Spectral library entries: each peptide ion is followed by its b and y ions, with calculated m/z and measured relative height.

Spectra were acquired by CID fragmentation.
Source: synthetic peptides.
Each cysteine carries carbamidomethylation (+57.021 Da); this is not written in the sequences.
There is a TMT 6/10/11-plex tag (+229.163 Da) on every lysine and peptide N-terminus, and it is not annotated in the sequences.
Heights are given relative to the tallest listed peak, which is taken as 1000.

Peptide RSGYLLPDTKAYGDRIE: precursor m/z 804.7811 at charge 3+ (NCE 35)
347.1977	10 <b4^2>
386.2713	40 <b1>
403.7397	30 <b5^2>
417.2456	250 <y3>
460.2818	60 <b6^2>
473.3033	10 <b2>
530.3248	30 <b3>
532.2725	10 <y4>
566.3217	90 <b8^2>
589.2940	50 <y5>
590.8298	30 <y8^2>
641.3536	1000 <y9^2>
693.3881	50 <b4>
698.8671	40 <y10^2>
747.3935	270 <y11^2>
752.3574	120 <y6>
806.4722	30 <b5>
823.3945	70 <y7>
830.9930	50 <b11^2>
860.4776	20 <y13^2>
912.5247	40 <b12^2>
919.5563	130 <b6>
941.0353	50 <b13^2>
942.0092	30 <y14^2>
970.5200	60 <y15^2>
998.5488	840 <b14^2>
1014.0360	200 <y16^2>
1016.6090	20 <b7>
1076.5994	10 <b15^2>
1131.6360	720 <b8>
1180.6523	10 <y8>
1281.7001	50 <y9>
1493.7798	50 <y11>

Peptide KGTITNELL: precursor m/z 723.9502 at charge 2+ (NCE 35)
429.7943	30 <b4^2>
480.3181	40 <b5^2>
537.3396	150 <b6^2>
587.4281	130 <b1>
601.8609	1000 <b7^2>
644.4496	90 <b2>
658.4030	730 <b8^2>
702.4033	20 <y6>
745.4973	10 <b3>
858.5813	30 <b4>
959.6290	20 <b5>
1073.6719	20 <b6>
1202.7145	20 <b7>

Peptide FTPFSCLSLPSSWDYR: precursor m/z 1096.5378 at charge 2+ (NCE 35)
338.1823	400 <y2>
377.2386	180 <b1>
453.2092	20 <y3>
478.2863	320 <b2>
639.2885	30 <y4>
692.3217	10 <y11^2>
722.4075	90 <b4>
726.3206	40 <y5>
809.4395	60 <b5>
813.3526	40 <y6>
908.4222	30 <y15^2>
910.4053	1000 <y7>
969.4702	160 <b6>
1023.4894	150 <y8>
1110.5215	180 <y9>
1169.5863	370 <b8>
1223.6055	110 <y10>
1282.6703	610 <b9>
1383.6361	100 <y11>
1466.7551	30 <b11>
1470.6682	140 <y12>
1553.7871	30 <b12>
1617.7366	30 <y13>
1714.7894	590 <y14>
1739.8665	10 <b13>
1815.8370	180 <y15>
1854.8934	530 <b14>

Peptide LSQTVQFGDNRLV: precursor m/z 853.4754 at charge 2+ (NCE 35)
343.2543	80 <b1>
387.2714	10 <y3>
430.2863	60 <b2>
501.3144	870 <y4>
558.3448	110 <b3>
616.3413	30 <y5>
659.3926	170 <b4>
673.3628	90 <y6>
738.3939	570 <b11^2>
758.4610	270 <b5>
794.9359	240 <b12^2>
820.4312	150 <y7>
886.5195	310 <b6>
948.4897	120 <y8>
1033.5880	170 <b7>
1047.5582	110 <y9>
1090.6094	60 <b8>
1148.6058	130 <y10>
1205.6364	1000 <b9>
1276.6644	50 <y11>
1319.6793	30 <b10>
1363.6964	270 <y12>

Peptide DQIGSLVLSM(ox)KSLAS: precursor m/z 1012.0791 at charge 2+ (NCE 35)
345.1971	246 <b1>
473.2557	298 <b2>
586.3398	298 <b3>
643.3613	158 <b4>
647.3861	18 <y10^2>
730.3933	246 <b5>
734.4610	140 <y5>
823.9812	281 <b11^2>
843.4774	404 <b6>
867.4973	368 <b12^2>
881.4964	88 <y6>
924.0392	772 <b13^2>
942.5458	649 <b7>
959.5578	1000 <b14^2>
968.5284	298 <y7>
1055.6299	421 <b8>
1081.6124	228 <y8>
1142.6619	158 <b9>
1180.6809	158 <y9>
1289.6973	35 <b10>
1293.7649	70 <y10>
1380.7970	53 <y11>
1437.8185	211 <y12>
1550.9025	70 <y13>
1678.9611	105 <y14>

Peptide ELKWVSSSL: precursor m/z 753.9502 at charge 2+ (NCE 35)
359.2128	160 <b1>
472.2969	80 <b2>
508.3207	550 <b4^2>
557.8549	1000 <b5^2>
601.3709	630 <b6^2>
644.8869	630 <b7^2>
678.3457	50 <y6>
688.4030	850 <b8^2>
829.5547	170 <b3>
1015.6341	80 <b4>
1035.6036	160 <y7>
1114.7025	120 <b5>
1148.6876	190 <y8>
1201.7345	30 <b6>